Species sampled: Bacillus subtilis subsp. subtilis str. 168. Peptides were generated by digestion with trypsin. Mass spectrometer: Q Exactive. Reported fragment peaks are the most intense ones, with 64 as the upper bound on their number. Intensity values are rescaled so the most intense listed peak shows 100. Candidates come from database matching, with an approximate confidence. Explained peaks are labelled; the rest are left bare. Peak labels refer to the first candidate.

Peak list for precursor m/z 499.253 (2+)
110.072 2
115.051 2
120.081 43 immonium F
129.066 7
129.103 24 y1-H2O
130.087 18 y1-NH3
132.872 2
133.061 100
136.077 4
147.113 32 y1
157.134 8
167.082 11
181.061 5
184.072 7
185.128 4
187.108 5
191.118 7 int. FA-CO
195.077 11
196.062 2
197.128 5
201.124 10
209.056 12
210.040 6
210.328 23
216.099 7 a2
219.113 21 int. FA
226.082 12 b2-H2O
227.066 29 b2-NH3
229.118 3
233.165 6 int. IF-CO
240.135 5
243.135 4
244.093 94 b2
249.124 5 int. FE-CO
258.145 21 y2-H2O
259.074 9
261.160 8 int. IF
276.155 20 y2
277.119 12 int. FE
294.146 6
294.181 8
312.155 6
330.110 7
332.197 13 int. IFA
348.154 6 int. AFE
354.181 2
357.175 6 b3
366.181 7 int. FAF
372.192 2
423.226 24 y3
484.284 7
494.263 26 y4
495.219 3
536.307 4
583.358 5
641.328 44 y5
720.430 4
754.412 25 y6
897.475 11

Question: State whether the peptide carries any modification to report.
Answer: No modification to report.

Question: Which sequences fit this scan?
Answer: DQIFAFEK, 99%

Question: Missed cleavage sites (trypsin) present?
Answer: No, none.

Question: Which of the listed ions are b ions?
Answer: b2 and b3.

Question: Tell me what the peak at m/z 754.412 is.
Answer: You are looking at y6 at m/z 754.412, which corresponds to the last 6 residues (IFAFEK), charge 1+.

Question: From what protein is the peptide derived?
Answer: Probable dual-specificity RNA methyltransferase RlmN (rlmN, O34617), residues 320 to 327.